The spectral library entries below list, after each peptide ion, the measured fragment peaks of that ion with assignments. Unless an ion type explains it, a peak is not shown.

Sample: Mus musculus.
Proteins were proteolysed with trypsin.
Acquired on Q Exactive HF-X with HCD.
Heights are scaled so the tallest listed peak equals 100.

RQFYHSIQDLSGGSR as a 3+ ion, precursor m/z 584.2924
136.075	8	imm Y
173.129	15	internal-SI-CO
175.119	12	y1
201.123	7	internal-SI
244.092	8	internal-QD
366.682	57	b5^2+
376.194	21	y4
401.193	66	b6-H2O^2+
410.198	92	b6^2+
432.236	11	b3
457.734	15	b7-H2O^2+
463.225	51	y5
466.742	8	b7^2+
530.771	14	b8^2+
567.301	17	a4
576.310	51	y6
578.285	25	parent-H2O^3+
579.775	9	b9-NH3^2+
588.284	37	b9^2+
595.297	63	b4
691.336	64	y7
732.358	21	b5
801.380	16	b6-H2O
819.393	100	b6
932.476	29	b7
1019.503	26	y10
Certainty: very strong

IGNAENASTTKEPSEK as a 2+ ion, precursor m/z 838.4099
129.102	19	y1-H2O
147.112	13	y1
243.107	9	internal-GNA
285.156	33	b3
315.128	8	internal-NAE
328.196	13	a4
356.194	20	b4
372.151	15	internal-GNAE
442.225	10	y4-H2O
460.240	100	y4
468.206	8	b5-NH3
485.230	13	b5
571.268	14	y5-H2O
589.277	17	y5
670.313	9	b7
696.326	14	y13^2+
717.371	9	y6
753.351	14	y14^2+
773.347	9	y15-NH3^2+
781.869	20	y15^2+
818.423	18	y7
829.396	16	parent-H2O^2+
829.900	31	parent-NH3^2+
919.461	16	y8
1006.506	49	y9
1077.544	27	y10
1174.542	11	y11-NH3
1191.591	45	y11
1198.557	11	b12-H2O
1216.591	27	b12
1320.621	22	y12
Certainty: very strong